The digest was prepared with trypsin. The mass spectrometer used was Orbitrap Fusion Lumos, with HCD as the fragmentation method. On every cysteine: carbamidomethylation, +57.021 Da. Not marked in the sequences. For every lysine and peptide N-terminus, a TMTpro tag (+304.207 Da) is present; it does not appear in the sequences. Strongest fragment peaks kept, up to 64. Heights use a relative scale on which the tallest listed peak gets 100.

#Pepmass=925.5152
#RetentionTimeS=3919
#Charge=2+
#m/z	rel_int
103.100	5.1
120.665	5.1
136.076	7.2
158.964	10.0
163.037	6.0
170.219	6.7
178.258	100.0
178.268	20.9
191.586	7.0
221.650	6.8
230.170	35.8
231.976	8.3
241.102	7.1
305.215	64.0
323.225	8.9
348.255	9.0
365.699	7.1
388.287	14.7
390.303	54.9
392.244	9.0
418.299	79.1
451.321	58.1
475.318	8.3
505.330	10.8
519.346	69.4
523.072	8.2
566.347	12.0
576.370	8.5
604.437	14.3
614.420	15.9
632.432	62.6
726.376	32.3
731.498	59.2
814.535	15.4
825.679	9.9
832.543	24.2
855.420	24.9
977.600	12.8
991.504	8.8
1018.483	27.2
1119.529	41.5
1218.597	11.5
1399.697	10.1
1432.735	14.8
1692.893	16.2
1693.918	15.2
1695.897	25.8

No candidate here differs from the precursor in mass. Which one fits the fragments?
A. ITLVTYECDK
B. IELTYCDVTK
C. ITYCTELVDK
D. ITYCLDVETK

Option A. For the b and y ions, the match counts are 14 for A, 4 for B, 6 for C and 5 for D.

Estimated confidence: 99%
Annotated peaks: y1+ +K 451.32, y2+ +D 566.35, y3+ +C 726.38, y4+ +E 855.42, y5+ +Y 1018.48, y6+ +T 1119.53, y7+ +V 1218.60, y9+ +TL 1432.74, b1+ +I 418.30, b2+ +T 519.35, b3+ +L 632.43, b4+ +V 731.50, b5+ +T 832.54, b9+ 1399.70, b3-H2O+ 614.42, b5-H2O+ 814.54, b6-H2O+ 977.60, a1+ 390.30, a3+ 604.44, Imm-Y 136.08, tag ion 305.22